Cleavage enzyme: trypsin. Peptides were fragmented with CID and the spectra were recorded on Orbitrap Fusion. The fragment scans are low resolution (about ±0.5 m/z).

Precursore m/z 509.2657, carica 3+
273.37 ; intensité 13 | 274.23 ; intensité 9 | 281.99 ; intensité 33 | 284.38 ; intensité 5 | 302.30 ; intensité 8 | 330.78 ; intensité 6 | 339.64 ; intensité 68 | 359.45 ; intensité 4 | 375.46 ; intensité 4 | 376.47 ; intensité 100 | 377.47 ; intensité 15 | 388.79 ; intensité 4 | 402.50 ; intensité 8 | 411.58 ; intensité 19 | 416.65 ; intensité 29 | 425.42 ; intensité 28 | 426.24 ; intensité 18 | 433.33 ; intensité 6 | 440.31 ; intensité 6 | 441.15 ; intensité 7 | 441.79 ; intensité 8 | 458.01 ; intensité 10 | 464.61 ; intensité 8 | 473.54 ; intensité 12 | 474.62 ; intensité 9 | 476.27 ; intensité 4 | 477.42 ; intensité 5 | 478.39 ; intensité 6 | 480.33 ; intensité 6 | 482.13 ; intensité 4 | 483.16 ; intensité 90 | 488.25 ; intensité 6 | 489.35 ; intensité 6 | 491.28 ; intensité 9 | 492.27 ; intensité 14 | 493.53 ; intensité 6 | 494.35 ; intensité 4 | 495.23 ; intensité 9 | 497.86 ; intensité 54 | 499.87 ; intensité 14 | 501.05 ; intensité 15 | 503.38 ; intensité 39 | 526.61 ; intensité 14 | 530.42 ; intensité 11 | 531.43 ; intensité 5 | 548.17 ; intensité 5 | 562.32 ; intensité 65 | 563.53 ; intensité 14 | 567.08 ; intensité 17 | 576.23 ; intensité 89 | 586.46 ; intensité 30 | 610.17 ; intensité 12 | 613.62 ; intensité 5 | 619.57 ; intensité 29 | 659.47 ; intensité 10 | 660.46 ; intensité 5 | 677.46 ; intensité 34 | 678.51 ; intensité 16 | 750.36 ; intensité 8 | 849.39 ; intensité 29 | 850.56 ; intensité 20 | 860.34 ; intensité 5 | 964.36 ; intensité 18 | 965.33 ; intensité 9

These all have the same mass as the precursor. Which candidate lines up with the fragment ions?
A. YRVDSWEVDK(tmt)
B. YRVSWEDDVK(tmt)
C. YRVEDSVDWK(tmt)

Option C: YRVEDSVDWK(tmt). Match counts for b and y ions: 3 for A, 4 for B and 16 for C.

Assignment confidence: 90%
Marked peaks:
mz,ion
376.47,y1+
483.16,b8++
576.23,b9++
562.32,y2+
503.38,parent-H2O+++
677.46,y3+
281.99,y2++
849.39,b7+
425.42,b7++
964.36,b8+
678.51,y3+ isotope
377.47,y1+ isotope
965.33,b8+ isotope
750.36,b6+
548.17,b4+
388.79,y4++